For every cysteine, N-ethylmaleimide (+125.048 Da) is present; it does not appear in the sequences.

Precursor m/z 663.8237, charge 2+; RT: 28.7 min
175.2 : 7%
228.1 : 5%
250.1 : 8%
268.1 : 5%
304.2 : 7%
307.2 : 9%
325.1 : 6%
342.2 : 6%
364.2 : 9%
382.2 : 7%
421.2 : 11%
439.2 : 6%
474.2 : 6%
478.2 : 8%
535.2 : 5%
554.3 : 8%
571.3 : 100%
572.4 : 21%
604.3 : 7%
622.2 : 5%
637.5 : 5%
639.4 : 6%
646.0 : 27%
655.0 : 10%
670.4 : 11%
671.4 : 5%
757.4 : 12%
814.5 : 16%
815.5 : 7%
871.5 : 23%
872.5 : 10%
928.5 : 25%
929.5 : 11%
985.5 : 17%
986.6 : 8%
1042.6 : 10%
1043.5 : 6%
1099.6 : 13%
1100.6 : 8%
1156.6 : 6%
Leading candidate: [+42.0106]-QGGGGGGGSVPGIER
Conf.: 80%
Next best: none found
Neutral mass: 1325.633 Da
Interpreted peaks:
y1+ +R 175.2
y2+ +E 304.2
y4+ +GI 474.2
y5+ +P 571.3
y6+ +V 670.4
y7+ +S 757.4
y8+ +G 814.5
y9+ +G 871.5
y10+ +G 928.5
y11+ +G 985.5
y12+ +G 1042.6
y13+ +G 1099.6
y14+ +G 1156.6
b2+ +[+42.0106]-QG 228.1
b4+ +GG 342.2
y5-NH3+ 554.3
b3-NH3+ 268.1
b4-NH3+ 325.1
b5-NH3+ 382.2
b6-NH3+ 439.2
b9-H2O+ 639.4
parent-H2O++ 655.0
y5+ M+1 572.4
y6+ M+1 671.4
y8+ M+1 815.5
y9+ M+1 872.5
y10+ M+1 929.5
y11+ M+1 986.6
y12+ M+1 1043.5
y13+ M+1 1100.6

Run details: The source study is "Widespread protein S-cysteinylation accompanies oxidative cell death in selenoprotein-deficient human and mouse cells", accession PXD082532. Organisms in this study: Homo sapiens and Mus musculus. Sample details: extract: in-gel tryptic digest. Peptides were produced with trypsin as the protease. Instrument: Orbitrap Fusion Lumos; fragmentation: HCD. Fragment m/z values are accurate only to about 0.5.